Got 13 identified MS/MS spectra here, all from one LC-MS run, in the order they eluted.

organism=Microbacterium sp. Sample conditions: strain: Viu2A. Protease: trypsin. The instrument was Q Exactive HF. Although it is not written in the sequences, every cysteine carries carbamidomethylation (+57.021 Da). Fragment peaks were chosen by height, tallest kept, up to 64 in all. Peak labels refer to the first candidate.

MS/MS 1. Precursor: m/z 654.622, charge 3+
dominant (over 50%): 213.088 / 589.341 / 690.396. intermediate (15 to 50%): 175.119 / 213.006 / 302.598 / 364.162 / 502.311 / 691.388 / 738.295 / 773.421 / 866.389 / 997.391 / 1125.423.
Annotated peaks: 175.119 [y1], 502.311 [y4], 589.341 [y5], 690.396 [y6], 866.389 [y15++], 1125.423 [b10], 213.088 [b2-H2O], 364.162 [int(PEH)]
First choice: (ac)-STPEHASDEEM(ox)TSAQKR (prob. 0.90)
PTMs: acetylation on the N-terminus and oxidation on M11; Chemical formula: C77H124N24O34S; Bond coverage: 6 of 16; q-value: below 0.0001; Stretches of unproven order: S1-T2, P3-E10, A14-K16

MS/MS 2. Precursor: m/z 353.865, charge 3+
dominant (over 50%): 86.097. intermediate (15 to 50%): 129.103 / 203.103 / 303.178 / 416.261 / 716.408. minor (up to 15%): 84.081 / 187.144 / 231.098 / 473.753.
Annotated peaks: 303.178 [y3], 416.261 [y4], 716.408 [y7], 473.753 [y9++], 187.144 [a2], 203.103 [int(TE-CO)], 231.098 [int(TE)], 84.081 [Imm-K-NH3], 86.097 [Imm-L/I]
First choice: ITEGDKLAGR (prob. 0.90)
PTMs: none; Chemical formula: C44H78N14O16; Bond coverage: 4 of 9; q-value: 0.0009; Stretches of unproven order: T2-E3, G4-K6, A8-R10

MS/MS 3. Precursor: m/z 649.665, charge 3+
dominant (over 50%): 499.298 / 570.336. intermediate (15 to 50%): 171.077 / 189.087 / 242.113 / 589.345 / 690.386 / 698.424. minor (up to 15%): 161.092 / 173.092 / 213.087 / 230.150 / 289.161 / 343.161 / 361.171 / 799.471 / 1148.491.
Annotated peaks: 289.161 [y3], 499.298 [y5], 570.336 [y6], 698.424 [y7], 799.471 [y8], 189.087 [b2], 361.171 [b4], 1148.491 [b11], 171.077 [b2-H2O], 242.113 [b3-H2O], 343.161 [b4-H2O], 161.092 [a2], 173.092 [int(TA)], 230.150 [int(TK)]
First choice: STATLSKDDNDTKAPLGGR (prob. 0.90)
PTMs: none; Chemical formula: C79H135N25O32; Bond coverage: 7 of 18; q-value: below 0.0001; Stretches of unproven order: S1-T2, A3-T4, L5-D11, P15-L16, G17-R19

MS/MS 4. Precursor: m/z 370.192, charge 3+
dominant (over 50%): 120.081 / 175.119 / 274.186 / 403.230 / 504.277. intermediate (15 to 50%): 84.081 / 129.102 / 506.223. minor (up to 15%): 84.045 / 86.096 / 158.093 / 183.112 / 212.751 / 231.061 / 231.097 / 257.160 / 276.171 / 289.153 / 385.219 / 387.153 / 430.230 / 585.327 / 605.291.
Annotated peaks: 175.119 [y1], 274.186 [y2], 403.230 [y3], 504.277 [y4], 276.171 [b2], 506.223 [b4], 605.291 [b5], 158.093 [y1-NH3], 257.160 [y2-NH3], 385.219 [y3-H2O], 231.061 [int(DD)], 231.097 [int(TE)], 84.045 [Imm-E-H2O], 84.081 [Imm-K-NH3], 120.081 [Imm-F]
First choice: FKDDVTEVR (prob. 0.95)
PTMs: none; Chemical formula: C48H77N13O17; Bond coverage: 6 of 8; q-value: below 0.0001; Stretches of unproven order: F1-K2

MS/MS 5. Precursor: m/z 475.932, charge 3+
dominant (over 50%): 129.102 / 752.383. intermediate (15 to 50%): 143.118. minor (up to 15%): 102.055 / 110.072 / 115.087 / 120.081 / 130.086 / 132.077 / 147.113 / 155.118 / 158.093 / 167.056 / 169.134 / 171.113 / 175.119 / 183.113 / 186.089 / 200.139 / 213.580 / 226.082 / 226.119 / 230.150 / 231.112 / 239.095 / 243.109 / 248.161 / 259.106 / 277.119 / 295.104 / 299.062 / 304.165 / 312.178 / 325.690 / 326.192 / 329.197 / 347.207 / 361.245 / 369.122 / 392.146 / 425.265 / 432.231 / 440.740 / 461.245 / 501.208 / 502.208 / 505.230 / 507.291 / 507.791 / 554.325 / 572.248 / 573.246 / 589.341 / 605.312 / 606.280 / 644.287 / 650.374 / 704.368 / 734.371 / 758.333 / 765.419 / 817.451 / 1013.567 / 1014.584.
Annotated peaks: 175.119 [y1], 461.245 [y4], 589.341 [y5], 704.368 [y6], 817.451 [y7], 1013.567 [y9], 507.291 [y9++], 171.113 [b2], 158.093 [y1-NH3], 143.118 [a2], 507.791 [y9++ iso1]
First choice: GINQPVLDKQTGR (prob. 0.90)
PTMs: none; Chemical formula: C60H104N20O20; Bond coverage: 7 of 12; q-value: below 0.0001; Stretches of unproven order: G1-I2, N3-Q4, P5-V6, Q10-G12
Another precursor seems to contribute: AKFEDLTK (2+, m/z 476.26): 147.113 [y1], 200.139 [b2], 248.161 [y2], 347.207 [b3], 361.245 [y3], 605.312 [y5], 752.383 [y6]

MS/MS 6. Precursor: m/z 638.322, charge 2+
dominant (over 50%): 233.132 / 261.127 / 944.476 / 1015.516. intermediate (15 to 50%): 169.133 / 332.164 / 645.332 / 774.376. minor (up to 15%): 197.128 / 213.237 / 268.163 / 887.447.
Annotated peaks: 645.332 [y6], 774.376 [y7], 944.476 [y9], 1015.516 [y10], 261.127 [b2], 332.164 [b3], 197.128 [b2-CH4SO], 233.132 [a2]
First choice: M(ox)LAGLEEVNAGR (prob. 0.90)
PTMs: oxidation on M1; Chemical formula: C52H90N16O19S; Bond coverage: 4 of 11; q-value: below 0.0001; Stretches of unproven order: M1-L2, G4-L5, E7-R12

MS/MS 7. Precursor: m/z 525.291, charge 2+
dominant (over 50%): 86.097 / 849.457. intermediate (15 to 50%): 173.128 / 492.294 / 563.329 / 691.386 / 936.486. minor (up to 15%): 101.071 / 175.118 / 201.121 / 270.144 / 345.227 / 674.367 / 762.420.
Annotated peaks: 175.118 [y1], 345.227 [y3], 492.294 [y4], 563.329 [y5], 691.386 [y6], 762.420 [y7], 849.457 [y8], 936.486 [y9], 201.121 [b2], 674.367 [y6-NH3], 270.144 [b3-H2O], 173.128 [a2], 86.097 [Imm-L/I], 101.071 [Imm-Q]
First choice: LSSAQAFGLR (prob. 0.99)
PTMs: none; Chemical formula: C46H76N14O14; Bond coverage: 8 of 9; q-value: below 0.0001; Stretches of unproven order: G8-L9

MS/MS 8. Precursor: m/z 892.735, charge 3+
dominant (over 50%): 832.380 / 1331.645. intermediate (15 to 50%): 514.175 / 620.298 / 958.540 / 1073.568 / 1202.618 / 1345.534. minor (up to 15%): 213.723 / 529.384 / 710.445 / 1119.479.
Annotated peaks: 620.298 [y6], 832.380 [y8], 1345.534 [y13], 958.540 [b8], 1073.568 [b9], 1202.618 [b10], 1331.645 [b11], 514.175 [int(PEGDD)]
First choice: TIDRPVLYDEEPEGDDPDSEATGR (prob. 0.90)
PTMs: none; Chemical formula: C111H170N30O47; Bond coverage: 6 of 23; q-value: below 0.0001; Stretches of unproven order: T1-Y8, P12-D16, P17-D18, S19-R24

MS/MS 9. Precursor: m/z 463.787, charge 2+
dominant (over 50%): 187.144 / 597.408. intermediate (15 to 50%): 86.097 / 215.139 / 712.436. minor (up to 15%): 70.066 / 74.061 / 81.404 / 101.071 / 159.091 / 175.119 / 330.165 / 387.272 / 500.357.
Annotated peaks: 175.119 [y1], 387.272 [y3], 500.357 [y4], 597.408 [y5], 712.436 [y6], 215.139 [b2], 330.165 [b3], 74.061 [a1], 187.144 [a2], 70.066 [Imm-P], 86.097 [Imm-L/I]
First choice: TLDPIVLR (prob. 0.99)
PTMs: none; Chemical formula: C42H75N11O12; Bond coverage: 5 of 7; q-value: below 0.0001; Stretches of unproven order: T1-L2, V6-L7

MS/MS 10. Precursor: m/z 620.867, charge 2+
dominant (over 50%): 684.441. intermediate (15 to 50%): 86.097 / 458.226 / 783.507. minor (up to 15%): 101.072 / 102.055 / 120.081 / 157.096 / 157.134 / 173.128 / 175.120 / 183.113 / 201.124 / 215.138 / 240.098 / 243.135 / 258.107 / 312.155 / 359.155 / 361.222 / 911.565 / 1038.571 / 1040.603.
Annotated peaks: 175.120 [y1], 361.222 [y3], 684.441 [y6], 783.507 [y7], 911.565 [y8], 1040.603 [y9], 201.124 [b2], 458.226 [b4], 183.113 [b2-H2O], 312.155 [b3-H2O], 173.128 [a2], 240.098 [int(EQ-H2O)], 258.107 [int(EQ)], 359.155 [int(TEQ)], 86.097 [Imm-L/I], 101.072 [Imm-Q], 102.055 [Imm-E]
First choice: VTEQVPLLSVR (prob. 0.99)
PTMs: none; Chemical formula: C55H97N15O17; Bond coverage: 6 of 10; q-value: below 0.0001; Stretches of unproven order: V1-T2, P6-L8, S9-V10

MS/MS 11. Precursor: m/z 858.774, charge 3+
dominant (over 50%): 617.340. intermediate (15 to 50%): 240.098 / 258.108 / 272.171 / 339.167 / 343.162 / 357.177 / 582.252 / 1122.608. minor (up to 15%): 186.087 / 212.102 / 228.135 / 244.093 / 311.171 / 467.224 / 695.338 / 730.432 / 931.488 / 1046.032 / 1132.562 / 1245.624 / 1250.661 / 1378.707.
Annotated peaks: 272.171 [y2], 617.340 [y5], 730.432 [y6], 1122.608 [y10], 1250.661 [y11], 1378.707 [y12], 931.488 [y17++], 258.108 [b2], 357.177 [b3], 240.098 [b2-H2O], 339.167 [b3-H2O], 467.224 [b4-H2O], 582.252 [b5-H2O], 695.338 [b6-H2O], 186.087 [int(GQ)], 228.135 [int(QV)], 244.093 [int(QD)], 343.162 [int(VQD)]
First choice: EQVQDIIGQGQQQPTGHIPFTPR (prob. 0.90)
PTMs: none; Chemical formula: C112H176N34O36; Bond coverage: 9 of 22; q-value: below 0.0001; Stretches of unproven order: E1-Q2, Q4-I6, I7-Q11, P14-H17, P19-T21, P22-R23

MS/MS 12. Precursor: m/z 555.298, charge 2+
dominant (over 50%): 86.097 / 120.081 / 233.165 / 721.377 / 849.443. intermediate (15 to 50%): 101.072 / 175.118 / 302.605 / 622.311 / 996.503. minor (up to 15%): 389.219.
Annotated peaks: 175.118 [y1], 622.311 [y4], 721.377 [y5], 849.443 [y6], 996.503 [y7], 389.219 [b3], 233.165 [a2], 86.097 [Imm-L/I], 101.072 [Imm-Q], 120.081 [Imm-F]
First choice: IFQVNWFR (prob. 0.99)
PTMs: none; Chemical formula: C55H76N14O11; Bond coverage: 5 of 7; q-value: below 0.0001; Stretches of unproven order: N5-F7

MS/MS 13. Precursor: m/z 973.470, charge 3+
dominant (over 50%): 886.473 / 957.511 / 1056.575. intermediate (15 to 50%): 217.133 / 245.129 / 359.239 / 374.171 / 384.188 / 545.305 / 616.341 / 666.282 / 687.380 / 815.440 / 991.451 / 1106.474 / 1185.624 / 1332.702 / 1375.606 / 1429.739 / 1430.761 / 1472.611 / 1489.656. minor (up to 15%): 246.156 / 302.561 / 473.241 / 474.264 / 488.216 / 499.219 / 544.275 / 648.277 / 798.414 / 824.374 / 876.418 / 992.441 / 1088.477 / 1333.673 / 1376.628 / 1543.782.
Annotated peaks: 246.156 [y2], 359.239 [y3], 474.264 [y4], 545.305 [y5], 616.341 [y6], 687.380 [y7], 815.440 [y8], 886.473 [y9], 957.511 [y10], 1056.575 [y11], 1185.624 [y12], 1332.702 [y13], 1429.739 [y14], 1543.782 [y15], 666.282 [b6], 876.418 [b8], 991.451 [b9], 1106.474 [b10], 1375.606 [b13], 1489.656 [b14], 798.414 [y8-NH3], 648.277 [b6-H2O], 1088.477 [b10-H2O], 1472.611 [b14-NH3], 217.133 [int(PF-CO)], 245.129 [int(PF)], 374.171 [int(PFE)], 384.188 [int(PTAN)], 473.241 [int(PFEV)], 488.216 [int(NPFE)], 544.275 [int(PFEVA)]
First choice: PETHSNPLDDPTANPFEVAAQAAADIAR (prob. 0.99)
PTMs: none; Chemical formula: C125H192N36O45; Bond coverage: 18 of 27; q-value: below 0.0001; Stretches of unproven order: P1-N6, P7-L8, P11-A13, A27-R28